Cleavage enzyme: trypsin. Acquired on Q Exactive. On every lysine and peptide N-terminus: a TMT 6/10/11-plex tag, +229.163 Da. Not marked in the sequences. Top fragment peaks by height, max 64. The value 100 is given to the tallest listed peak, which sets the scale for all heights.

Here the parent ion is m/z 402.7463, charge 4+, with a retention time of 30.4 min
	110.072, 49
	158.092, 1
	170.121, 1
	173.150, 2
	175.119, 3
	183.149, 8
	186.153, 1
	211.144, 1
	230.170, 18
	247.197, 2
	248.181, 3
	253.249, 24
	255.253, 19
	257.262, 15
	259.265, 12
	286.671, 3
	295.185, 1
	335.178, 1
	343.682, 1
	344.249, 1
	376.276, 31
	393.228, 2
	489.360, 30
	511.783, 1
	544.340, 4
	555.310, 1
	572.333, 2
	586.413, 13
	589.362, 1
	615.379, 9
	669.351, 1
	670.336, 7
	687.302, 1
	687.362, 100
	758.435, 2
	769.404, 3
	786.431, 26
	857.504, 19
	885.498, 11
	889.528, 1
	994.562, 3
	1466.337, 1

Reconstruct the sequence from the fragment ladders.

The precursor appears at m/z 402.7463 with charge 4+; its neutral mass is 1606.956 Da.

The y ladder begins at 19.018 (water plus a proton) and is read from the C-terminus:
y1 376.276: +357.258 = K(+229.16)
y2 489.360: +113.084 = L/I
y3 586.413: +97.053 = P
From the final y ion to the full peptide (MH+): 1021.55 = residues left unassigned

Reading from the N-terminal end, the b series starts at a proton (1.007):
b(n) 572.333: +571.326 = possibly R + W, after taking off the terminal +229.16
b(n) 687.362: +115.029 = D
b(n) 786.431: +99.069 = V
b(n) 885.498: +99.067 = V

The complement of y 586.413 lies 137.06 from b 885.498: H

These steps get as far as <571.326>DVVHPLK, leaving the gaps open. L = Leu or Ile.

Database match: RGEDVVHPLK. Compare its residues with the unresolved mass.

571.326: (tmt)-RGE, 571.328 by calculation
Peptide mass: 1606.956 Da (calculated).

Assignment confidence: 99%
Interpreted peaks:
  376.276 y1
  489.360 y2
  586.413 y3
  572.333 b3
  286.671 b3^2
  687.362 b4
  786.431 b5
  885.498 b6
  511.783 b7^2
  555.310 b3-NH3
  669.351 b4-H2O
  670.336 b4-NH3
  335.178 b4-H2O^2
  769.404 b5-NH3
  544.340 a3
  758.435 a5
  857.504 a6
  183.149 internal PL-CO
  211.144 internal PL
  110.072 imm H
  230.170 tag ion